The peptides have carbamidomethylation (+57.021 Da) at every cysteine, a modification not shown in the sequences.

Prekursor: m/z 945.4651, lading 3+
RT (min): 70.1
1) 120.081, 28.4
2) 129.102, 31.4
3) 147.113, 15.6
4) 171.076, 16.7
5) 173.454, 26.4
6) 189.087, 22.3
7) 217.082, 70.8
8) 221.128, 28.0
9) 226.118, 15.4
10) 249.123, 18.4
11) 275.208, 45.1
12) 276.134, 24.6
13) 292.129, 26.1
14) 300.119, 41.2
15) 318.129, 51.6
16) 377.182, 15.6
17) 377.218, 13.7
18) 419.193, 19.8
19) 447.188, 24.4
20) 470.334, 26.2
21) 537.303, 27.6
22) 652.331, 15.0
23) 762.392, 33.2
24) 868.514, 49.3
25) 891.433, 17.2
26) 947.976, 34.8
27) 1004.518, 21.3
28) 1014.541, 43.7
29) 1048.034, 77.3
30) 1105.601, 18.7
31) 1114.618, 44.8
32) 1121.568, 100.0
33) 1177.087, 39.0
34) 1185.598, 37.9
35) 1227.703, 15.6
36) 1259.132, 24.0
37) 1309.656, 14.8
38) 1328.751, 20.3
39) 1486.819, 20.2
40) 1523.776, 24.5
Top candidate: TDTFQFSIIEEPQKEEFLDFDKK (secure)
PTMs: none
Formula: C130H192N28O43
Calculated monoisotopic mass: 2833.3698 Da
Error: +1.3 ppm
Bonds covered: 13 of 22
Protein: D-alanine--D-alanine ligase (ddl, A0AA86DY36)
Location: 218-240
Neutral mass: 2833.373 Da
Order taken from the database: T1-D2, P12-L18, F20-D21
Explained peaks: 120.08 -> Imm-F | 129.10 -> y1-H2O | 147.11 -> y1 | 189.09 -> a2 | 217.08 -> b2 | 221.13 -> internal TF-CO | 226.12 -> internal PQ | 249.12 -> internal TF | 275.21 -> y2 | 276.13 -> internal FQ | 300.12 -> b3-H2O | 318.13 -> b3 | 377.18 -> internal TFQ | 447.19 -> b4-H2O | 537.30 -> y4 | 652.33 -> y5 | 762.39 -> y12^2 | 891.43 -> y14^2 | 947.98 -> y15^2 | 1004.52 -> y16^2 | 1048.03 -> y17^2 | 1121.57 -> y18^2 | 1177.09 -> y19-NH3^2 | 1185.60 -> y19^2 | 1259.13 -> y20^2 | 1309.66 -> y21^2 | 1523.78 -> y12
Apparently also in the isolation window: SFGISATIVM[+15.9949]PEATPLLK, charge 2, m/z 946.02; its peaks: 292.13 -> b3 | 470.33 -> y4 | 868.51 -> y8 | 1114.62 -> y10 | 1227.70 -> y11 | 1328.75 -> y12 | 1486.82 -> y14

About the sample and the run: The study's record names Sulfurospirillum multivorans and Sulfurospirillum cavolei NBRC 109482. Cells lysed by bead mill; crude extract run briefly into SDS gel, band excised, reduced, alkylated, trypsin digested, ZipTip desalted; nano-LC C18 90 min gradient, Orbitrap Fusion DDA with HCD. Sample conditions: material: cells; extract: crude extract, short SDS gel cleanup. Proteins were proteolysed with trypsin. Mass spectrometer: Orbitrap Fusion. Fragmentation method: HCD.